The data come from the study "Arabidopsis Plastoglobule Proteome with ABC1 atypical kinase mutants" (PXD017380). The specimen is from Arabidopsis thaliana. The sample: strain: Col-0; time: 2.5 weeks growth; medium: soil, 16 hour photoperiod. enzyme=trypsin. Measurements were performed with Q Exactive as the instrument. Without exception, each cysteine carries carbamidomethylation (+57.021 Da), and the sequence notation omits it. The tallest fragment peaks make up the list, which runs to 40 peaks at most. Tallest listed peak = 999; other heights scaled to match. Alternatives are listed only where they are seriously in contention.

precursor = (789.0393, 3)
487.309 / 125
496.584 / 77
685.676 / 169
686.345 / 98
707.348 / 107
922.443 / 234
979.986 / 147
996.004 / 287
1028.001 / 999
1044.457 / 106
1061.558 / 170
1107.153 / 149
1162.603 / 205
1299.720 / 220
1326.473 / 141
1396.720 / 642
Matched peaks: 1061.558 y10, 1162.603 y11, 1396.720 y13, 922.443 y17²⁺, 1028.001 y19²⁺, 996.004 y19-CH4SO²⁺
ID: YM(ox)PNQAM(ox)TPHTSGTTIDAQLR
Confidence: 90%
Modified residues: oxidation on M2 and oxidation on M7
Elemental formula: C98H157N29O35S2
Precursor error: +5.2 ppm
Share of listed intensity explained: 65%
Bond coverage: 5 of 20
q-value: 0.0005